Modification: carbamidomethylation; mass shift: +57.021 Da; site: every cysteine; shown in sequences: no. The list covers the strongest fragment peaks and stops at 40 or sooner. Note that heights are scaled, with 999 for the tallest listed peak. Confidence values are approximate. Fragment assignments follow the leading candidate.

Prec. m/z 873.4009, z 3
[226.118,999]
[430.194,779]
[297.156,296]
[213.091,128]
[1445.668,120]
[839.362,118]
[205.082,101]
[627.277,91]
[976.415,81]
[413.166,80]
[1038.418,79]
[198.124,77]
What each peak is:
198.124  PQ-CO internal
205.082  y2+
226.118  PQ internal
297.156  PQA internal
413.166  y4-NH3+
430.194  y4+
627.277  b5+
839.362  b7+
976.415  b8+
1445.668  b13+
Interpretation: RDEPEPDHEAVGIGVIDTEEPQAD
Est. probability: 0.90
Alternatives: none
Modifications: none
Mass error: +1.1 ppm
Share of listed intensity explained: 93%
Bond coverage: 6 of 23
Neutral mass: 2617.181 Da

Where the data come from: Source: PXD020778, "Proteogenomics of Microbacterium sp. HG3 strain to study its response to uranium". Sample origin: Microbacterium sp. Recorded for this sample: strain: HG3. Digestion of the proteins employed trypsin. These spectra were measured on Q Exactive HF.